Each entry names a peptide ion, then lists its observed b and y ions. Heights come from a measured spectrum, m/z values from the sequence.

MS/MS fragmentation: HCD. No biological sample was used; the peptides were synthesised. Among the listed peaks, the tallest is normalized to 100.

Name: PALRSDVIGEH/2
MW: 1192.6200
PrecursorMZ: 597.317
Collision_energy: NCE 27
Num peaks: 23
156.077 100 y1
169.097 2 b2
282.181 1 b3
285.119 7 y2
320.674 1 b6(2+)
342.141 29 y3
370.208 1 b7(2+)
426.751 2 b8(2+)
438.282 3 b4
455.225 9 y4
513.272 2 y9(2+)
519.783 6 b10(2+)
548.791 3 y10(2+)
554.293 9 y5
640.341 18 b6
739.410 16 b7
756.352 1 y7
852.494 28 b8
909.515 17 b9
912.453 1 y8
1025.537 2 y9
1038.558 89 b10
1096.575 1 y10

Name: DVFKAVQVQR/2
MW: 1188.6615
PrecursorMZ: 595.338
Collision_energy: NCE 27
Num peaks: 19
175.119 7 y1
215.103 18 b2
303.178 6 y2
362.171 8 b3
402.246 6 y3
414.756 28 y7(2+)
488.290 73 y8(2+)
490.266 5 b4
530.305 21 y4
537.825 15 y9(2+)
561.303 16 b5
629.373 37 y5
660.372 7 b6
700.410 100 y6
788.430 2 b7
828.505 34 y7
887.499 3 b8
975.573 22 y8
1015.557 3 b9

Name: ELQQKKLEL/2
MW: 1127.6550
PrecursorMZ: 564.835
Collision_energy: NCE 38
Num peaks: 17
132.102 25 y1
243.134 100 b2
261.145 8 y2
371.193 7 b3
374.229 2 y3
378.224 9 b6(2+)
434.766 30 b7(2+)
443.771 7 y7(2+)
499.287 8 b8(2+)
500.314 12 y8(2+)
502.324 33 y4
630.419 27 y5
755.441 15 b6
758.477 10 y6
868.525 16 b7
886.536 5 y7
997.568 3 b8

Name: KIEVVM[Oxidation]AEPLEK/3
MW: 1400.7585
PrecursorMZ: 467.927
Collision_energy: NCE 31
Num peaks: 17
147.113 24 y1
242.186 8 b2
243.650 9 y4(2+)
276.155 22 y2
285.186 2 b5(2+)
358.704 22 b6(2+)
371.229 10 b3
389.239 14 y3
394.223 6 b7(2+)
470.297 36 b4
486.292 100 y4
569.366 72 b5
615.335 9 y5
686.372 27 y6
716.401 11 b6
787.438 19 b7
833.407 8 y7